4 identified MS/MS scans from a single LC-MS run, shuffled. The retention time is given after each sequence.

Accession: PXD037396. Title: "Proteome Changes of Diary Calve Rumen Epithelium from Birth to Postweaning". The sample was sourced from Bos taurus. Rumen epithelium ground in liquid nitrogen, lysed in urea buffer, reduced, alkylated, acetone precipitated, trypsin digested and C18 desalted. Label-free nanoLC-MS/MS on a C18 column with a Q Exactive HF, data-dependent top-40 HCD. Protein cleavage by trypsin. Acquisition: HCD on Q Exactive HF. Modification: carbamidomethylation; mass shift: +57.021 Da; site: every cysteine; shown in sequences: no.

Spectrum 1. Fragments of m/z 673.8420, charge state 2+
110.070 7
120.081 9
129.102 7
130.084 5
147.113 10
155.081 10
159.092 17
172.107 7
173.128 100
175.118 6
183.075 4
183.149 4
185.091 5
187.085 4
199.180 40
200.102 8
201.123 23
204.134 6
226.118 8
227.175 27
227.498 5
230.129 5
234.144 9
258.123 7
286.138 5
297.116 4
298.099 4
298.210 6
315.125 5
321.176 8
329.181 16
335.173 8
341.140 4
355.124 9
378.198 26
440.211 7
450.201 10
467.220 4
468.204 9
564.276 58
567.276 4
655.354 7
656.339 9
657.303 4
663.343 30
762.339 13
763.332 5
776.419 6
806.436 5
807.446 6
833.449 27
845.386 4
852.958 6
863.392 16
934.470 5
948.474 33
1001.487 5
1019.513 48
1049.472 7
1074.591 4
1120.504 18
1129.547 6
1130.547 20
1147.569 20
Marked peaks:
y1 +K	147.113
y2 +G	204.134
y3 +M	335.173
y4 +N[Deamidated]	450.201
y7 +SPQ	762.339
y8 +T	863.392
y9 +W	1049.472
y10 +A	1120.504
b2 +LI	227.175
b3 +A	298.210
y1-H2O	129.102
y1-NH3	130.084
y8-H2O	845.386
a2	199.180
internal TSP	286.138
imm(W)	159.092
Matches:
- LIAWTSPQN[Deamidated]MGK, 98%
Recorded at 37.6 min

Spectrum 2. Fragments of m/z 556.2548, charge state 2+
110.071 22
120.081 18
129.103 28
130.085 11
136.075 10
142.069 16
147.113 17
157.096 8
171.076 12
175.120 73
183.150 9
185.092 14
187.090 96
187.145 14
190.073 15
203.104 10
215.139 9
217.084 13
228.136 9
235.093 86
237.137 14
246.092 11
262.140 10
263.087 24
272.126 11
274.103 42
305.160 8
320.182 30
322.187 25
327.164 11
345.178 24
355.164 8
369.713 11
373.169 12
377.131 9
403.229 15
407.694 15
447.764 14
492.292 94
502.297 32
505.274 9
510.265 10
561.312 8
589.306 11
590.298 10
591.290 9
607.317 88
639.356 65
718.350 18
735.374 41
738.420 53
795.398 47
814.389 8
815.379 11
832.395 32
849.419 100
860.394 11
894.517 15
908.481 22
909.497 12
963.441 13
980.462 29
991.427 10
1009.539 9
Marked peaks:
y1 +R	175.120
y2 +F	322.187
y4 +GL	492.292
y5 +N[Deamidated]	607.317
y6 +Q	735.374
y7 +N	849.419
y8 +M	980.462
b2 +MM	263.087
b3 +N	377.131
y2-NH3	305.160
y6-NH3	718.350
y7-NH3	832.395
y8-NH3	963.441
a2	235.093
internal MN	246.092
imm(F)	120.081
Matches:
- MMNQN[Deamidated]GLFR, 99%
Recorded at 31.1 min

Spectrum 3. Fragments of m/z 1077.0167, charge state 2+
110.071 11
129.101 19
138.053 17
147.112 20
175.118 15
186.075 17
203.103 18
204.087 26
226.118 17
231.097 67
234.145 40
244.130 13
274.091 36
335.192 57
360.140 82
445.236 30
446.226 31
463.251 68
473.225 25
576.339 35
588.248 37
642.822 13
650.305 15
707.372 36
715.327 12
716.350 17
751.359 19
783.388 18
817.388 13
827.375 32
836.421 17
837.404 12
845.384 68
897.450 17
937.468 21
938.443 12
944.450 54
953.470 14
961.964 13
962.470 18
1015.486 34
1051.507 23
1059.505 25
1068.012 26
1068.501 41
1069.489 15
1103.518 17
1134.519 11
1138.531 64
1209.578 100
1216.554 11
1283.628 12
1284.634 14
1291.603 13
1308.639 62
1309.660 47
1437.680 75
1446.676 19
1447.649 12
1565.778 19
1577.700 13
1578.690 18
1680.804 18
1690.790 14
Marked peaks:
y1 +K	147.112
y2 +S	234.145
y3 +T	335.192
y4 +Q	463.251
y5 +I	576.339
y6 +M	707.372
y7 +E	836.421
y8 +T	937.468
y9 +N	1051.507
y10 +S	1138.531
y11 +A	1209.578
y12 +V	1308.639
y13 +E	1437.680
y14 +K	1565.778
y14²⁺	783.388
y15 +N[Deamidated]	1680.804
y16²⁺ +L	897.450
y17²⁺ +E	961.964
b2 +TE	231.097
b3 +E	360.140
b4 +L	473.225
b5 +N[Deamidated]	588.248
b6 +K	716.350
b7 +E	845.384
b8 +V	944.450
b9 +A	1015.486
b11 +SN	1216.554
b13 +TE	1446.676
b14 +M	1577.700
b15 +I	1690.790
y1-H2O	129.101
y4-H2O	445.236
y4-NH3	446.226
y12-NH3	1291.603
y17-NH3²⁺	953.470
b7-H2O	827.375
b12-H2O²⁺	650.305
b13-NH3²⁺	715.327
a2	203.103
a7	817.388
parent-H2O²⁺	1068.012
parent-NH3²⁺	1068.501
internal N[Deamidated]K	244.130
y17²⁺ iso1	962.470
b14 iso1	1578.690
Matches:
- TEELN[Deamidated]KEVASNTEMIQTSK, 99%
Recorded at 30.1 min

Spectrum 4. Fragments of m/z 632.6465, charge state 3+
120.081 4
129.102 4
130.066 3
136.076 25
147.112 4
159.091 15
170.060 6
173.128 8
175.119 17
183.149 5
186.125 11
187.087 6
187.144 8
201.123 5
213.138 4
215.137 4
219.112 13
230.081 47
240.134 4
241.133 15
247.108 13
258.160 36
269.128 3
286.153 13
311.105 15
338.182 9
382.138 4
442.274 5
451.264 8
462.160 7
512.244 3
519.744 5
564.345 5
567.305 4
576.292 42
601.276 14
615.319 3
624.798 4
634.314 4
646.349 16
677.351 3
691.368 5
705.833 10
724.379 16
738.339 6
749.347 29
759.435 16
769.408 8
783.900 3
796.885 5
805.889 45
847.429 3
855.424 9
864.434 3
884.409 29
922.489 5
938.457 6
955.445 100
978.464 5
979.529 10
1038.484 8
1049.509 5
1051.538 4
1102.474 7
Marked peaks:
y1 +R	175.119
y4 +YSS	512.244
y6 +PE	738.339
y10²⁺	576.292
y13²⁺ +GSN[Deamidated]	705.833
y14²⁺ +S	749.347
y15²⁺ +L	805.889
y16²⁺ +V	855.424
b2 +WV	286.153
y8-NH3	978.464
y11-H2O²⁺	624.798
y15-H2O²⁺	796.885
b9-NH3	884.409
a2	258.160
imm(Y)	136.076
imm(W)	159.091
Matches:
- WVLSGSN[Deamidated]GVTRPEYSSR, 98%
Recorded at 32.3 min